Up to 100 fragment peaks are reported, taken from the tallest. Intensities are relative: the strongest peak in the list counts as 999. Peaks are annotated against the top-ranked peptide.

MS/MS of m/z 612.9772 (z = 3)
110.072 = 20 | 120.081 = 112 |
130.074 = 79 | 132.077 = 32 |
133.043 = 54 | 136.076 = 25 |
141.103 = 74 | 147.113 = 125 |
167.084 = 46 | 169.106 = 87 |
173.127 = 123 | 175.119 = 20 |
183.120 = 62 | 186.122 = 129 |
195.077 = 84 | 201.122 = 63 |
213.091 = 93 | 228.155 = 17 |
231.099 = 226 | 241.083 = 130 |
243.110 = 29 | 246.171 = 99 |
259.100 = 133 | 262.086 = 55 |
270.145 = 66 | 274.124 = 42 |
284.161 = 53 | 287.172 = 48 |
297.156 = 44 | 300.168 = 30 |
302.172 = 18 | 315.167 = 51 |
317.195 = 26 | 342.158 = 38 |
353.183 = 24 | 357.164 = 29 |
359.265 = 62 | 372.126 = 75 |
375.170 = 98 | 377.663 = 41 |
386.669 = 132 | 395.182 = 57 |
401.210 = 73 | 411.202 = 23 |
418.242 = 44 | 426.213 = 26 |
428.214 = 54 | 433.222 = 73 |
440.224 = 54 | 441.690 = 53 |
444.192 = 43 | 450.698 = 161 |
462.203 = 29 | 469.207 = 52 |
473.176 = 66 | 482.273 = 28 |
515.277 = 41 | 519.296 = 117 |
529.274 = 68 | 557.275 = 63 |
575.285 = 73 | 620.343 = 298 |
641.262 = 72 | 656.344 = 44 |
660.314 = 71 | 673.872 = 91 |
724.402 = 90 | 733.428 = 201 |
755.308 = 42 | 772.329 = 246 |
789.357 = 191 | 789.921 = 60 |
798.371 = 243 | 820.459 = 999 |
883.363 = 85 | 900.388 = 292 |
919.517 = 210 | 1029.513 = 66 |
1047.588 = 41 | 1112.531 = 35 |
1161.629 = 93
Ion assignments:
- y1, 147.113
- y3, 359.265
- y4, 519.296
- y5, 620.343
- y6, 733.428
- y7, 820.459
- y9, 1047.588
- y10, 1161.629
- y11^2, 673.872
- y12^2, 724.402
- y13^2, 789.921
- b2-18, 241.083
- b3-18, 372.126
- b6-18, 772.329
- b6-18^2, 386.669
- b7-18, 900.388
- b7-18^2, 450.698
- a2, 231.099
- SL-28 internal, 173.127
- SL internal, 201.122
- NQ internal, 243.110
- TC[+57.0215] internal, 262.086
- C[+57.0215]L internal, 274.124
- SLT-18 internal, 284.161
- TK[+57.0215] internal, 287.172
- QVS-18 internal, 297.156
- K[+57.0215]N internal, 300.168
- SLT internal, 302.172
- QVS internal, 315.167
- LTC[+57.0215] internal, 375.170
- SLTC[+57.0215] internal, 462.203
- TK[+57.0215]NQ internal, 529.274
- Imm-C(cam), 133.043
Proposed sequence: EEMTK[+57.0215]NQVSLTC[+57.0215]LVK
Est. probability: 0.90
Formula: C76H133N21O27S2; Calculated mass: 1835.9121 Da; Mass error: -1.3 ppm; Explained intensity: 57%; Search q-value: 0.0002; Order not fixed by the main ion series: Q7-V8, L13-V14

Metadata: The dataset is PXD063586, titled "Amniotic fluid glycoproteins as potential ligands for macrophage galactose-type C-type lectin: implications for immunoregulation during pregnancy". Source organism: Homo sapiens. Sample details: material: amniotic fluid. Proteolysis was carried out with trypsin. Spectra from Orbitrap Exploris 480.